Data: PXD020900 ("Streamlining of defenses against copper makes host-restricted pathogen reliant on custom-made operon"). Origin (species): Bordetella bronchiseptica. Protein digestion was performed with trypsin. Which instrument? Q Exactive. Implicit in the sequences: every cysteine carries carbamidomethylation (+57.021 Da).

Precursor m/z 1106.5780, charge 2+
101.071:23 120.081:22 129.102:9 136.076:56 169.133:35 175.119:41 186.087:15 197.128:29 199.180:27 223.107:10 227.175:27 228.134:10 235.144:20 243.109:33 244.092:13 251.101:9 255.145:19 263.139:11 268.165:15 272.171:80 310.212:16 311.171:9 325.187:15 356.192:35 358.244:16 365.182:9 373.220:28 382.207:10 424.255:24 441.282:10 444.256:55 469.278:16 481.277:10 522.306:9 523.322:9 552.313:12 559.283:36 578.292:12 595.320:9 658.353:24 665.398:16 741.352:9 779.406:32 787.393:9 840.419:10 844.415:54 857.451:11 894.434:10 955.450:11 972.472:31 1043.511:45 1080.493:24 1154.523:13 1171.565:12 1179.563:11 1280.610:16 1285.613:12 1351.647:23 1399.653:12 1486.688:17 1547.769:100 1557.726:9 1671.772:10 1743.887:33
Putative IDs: {"LLGGQPVPVATVGEDAGEYLAR": 0.90}
Modifications: none; Formula: C98H158N26O32; Mass error: -5.5 ppm; Intensity explained: 43%; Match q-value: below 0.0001; Observed mass: 2211.141 Da; Stretches of unproven order: G3-Q5, P6-V7, P8-V9, G13-E14, A16-E18, Y19-A21
Peak annotations: 1547.769 is y15 | 136.076 is Y immonium | 175.119 is y1 | 356.192 is int LGGQ | 243.109 is int GGQ | 1743.887 is y17 | 779.406 is y7 | 199.180 is a2 | 227.175 is b2 | 1080.493 is y10 | 1351.647 is y13 | 101.071 is Q immonium | 469.278 is b5 | 1280.610 is y12 | 665.398 is b7 | 268.165 is int PVA | 325.187 is int QPV | 244.092 is int DAG | 1179.563 is y11 | 382.207 is int GQPV | 894.434 is y8 | 441.282 is a5 | 228.134 is int LGG | 522.306 is y4
Apparently also in the isolation window: YVNGPLNVALSYDQLNASNNQAQGEVDATPR, charge 3, m/z 1106.87; its peaks: 263.139 is b2 | 272.171 is y2 | 373.220 is y3 | 444.256 is y4 | 559.283 is y5 | 658.353 is y6 | 787.393 is y7 | 844.415 is y8 | 857.451 is b8 | 972.472 is y9 | 1043.511 is y10 | 1171.565 is y11 | 1285.613 is y12 | 1399.653 is y13 | 1486.688 is y14 | 1557.726 is y15 | 1671.772 is y16